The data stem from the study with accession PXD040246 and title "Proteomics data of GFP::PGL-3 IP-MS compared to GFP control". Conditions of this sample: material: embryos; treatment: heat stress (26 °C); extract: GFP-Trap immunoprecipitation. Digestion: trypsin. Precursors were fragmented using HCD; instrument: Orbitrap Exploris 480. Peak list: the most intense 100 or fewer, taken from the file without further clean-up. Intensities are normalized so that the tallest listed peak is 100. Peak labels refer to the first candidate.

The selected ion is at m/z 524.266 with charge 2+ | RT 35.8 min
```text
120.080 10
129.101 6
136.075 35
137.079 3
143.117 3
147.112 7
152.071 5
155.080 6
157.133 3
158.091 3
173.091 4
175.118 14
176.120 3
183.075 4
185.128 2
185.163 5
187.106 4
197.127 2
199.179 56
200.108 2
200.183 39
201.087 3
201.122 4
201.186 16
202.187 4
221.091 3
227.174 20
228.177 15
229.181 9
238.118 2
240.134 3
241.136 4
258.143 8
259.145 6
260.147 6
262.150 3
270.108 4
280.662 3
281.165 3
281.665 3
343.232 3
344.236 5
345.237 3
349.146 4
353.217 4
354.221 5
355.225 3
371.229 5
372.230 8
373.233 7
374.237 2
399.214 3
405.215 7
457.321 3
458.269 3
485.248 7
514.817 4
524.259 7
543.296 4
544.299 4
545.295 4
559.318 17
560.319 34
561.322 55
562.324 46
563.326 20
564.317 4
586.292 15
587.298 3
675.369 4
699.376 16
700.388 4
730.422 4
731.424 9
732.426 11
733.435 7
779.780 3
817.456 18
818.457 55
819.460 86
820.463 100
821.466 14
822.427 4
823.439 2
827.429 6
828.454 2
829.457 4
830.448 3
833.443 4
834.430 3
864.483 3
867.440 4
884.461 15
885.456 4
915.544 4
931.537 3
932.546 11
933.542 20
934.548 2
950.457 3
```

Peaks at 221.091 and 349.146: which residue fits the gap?
The peaks are 128.055 apart, matching glutamine (Q) with residue mass 128.059.

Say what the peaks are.
immonium F at 120.080, immonium Y at 136.075, immonium Y iso1 at 137.079, y1-NH3+ at 158.091, y1+ at 175.118, y1+ iso1 at 176.120, b2+ at 221.091, b3+ at 349.146, y6-H2O++ at 405.215, y3+ at 485.248, precursor++ at 524.259, y4+ at 586.292, y4+ iso1 at 587.298, y5+ at 699.376, y6+ at 827.429, y7-NH3+ at 867.440, y7+ at 884.461

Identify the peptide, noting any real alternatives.
* YGQLTYFR [high, 99%]

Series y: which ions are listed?
y1, y3, y4, y5, y6 and y7.

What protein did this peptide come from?
Elongation factor G, mitochondrial (gfm-1, Q9XV52), residues 362 to 369.